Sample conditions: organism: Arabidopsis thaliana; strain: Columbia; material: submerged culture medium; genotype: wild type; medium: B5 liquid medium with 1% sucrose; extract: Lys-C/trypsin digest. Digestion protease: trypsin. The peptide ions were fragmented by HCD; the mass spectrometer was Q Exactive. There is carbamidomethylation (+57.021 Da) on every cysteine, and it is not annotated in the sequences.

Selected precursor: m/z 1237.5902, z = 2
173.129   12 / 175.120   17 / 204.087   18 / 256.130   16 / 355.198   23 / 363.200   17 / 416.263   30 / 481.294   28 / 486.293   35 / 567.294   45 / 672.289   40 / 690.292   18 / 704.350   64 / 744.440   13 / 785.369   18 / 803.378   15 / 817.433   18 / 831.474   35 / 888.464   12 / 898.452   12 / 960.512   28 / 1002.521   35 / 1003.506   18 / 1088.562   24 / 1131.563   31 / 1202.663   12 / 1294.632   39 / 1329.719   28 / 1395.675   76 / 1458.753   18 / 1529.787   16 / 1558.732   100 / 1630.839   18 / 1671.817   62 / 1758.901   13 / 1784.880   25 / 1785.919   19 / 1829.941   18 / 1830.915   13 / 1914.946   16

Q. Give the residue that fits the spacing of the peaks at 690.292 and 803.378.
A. The peaks are 113.086 apart, matching leucine or isoleucine (L/I) with residue mass 113.084.

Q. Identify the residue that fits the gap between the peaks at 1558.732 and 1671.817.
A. Between the peaks lies a gap of 113.085, matching leucine or isoleucine (L/I), for which the residue mass is 113.084.

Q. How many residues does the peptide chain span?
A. Length: 22 residues.

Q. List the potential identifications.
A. SISDSAELLYTYENAIHGFSTR
ID confidence: 0.99

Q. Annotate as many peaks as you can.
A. a2 = 173.129, y1 = 175.120, y3 = 363.200, y5 = 567.294, b7-H2O = 672.289, b7 = 690.292, y6 = 704.350, b8-H2O = 785.369, b8 = 803.378, y7 = 817.433, y8 = 888.464, b9-H2O = 898.452, y9 = 1002.521, y10 = 1131.563, y11 = 1294.632, y12 = 1395.675, y13 = 1558.732, y14 = 1671.817, y15 = 1784.880

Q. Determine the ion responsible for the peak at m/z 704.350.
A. The peak at m/z 704.350 is assigned to y6, which represents the last 6 residues (HGFSTR), charge 1+.

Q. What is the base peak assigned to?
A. m/z 1558.732 represents y13, namely the last 13 residues (YTYENAIHGFSTR), charge 1+.

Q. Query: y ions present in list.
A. y1, y3, y5, y6, y7, y8, y9, y10, y11, y12, y13, y14 and y15.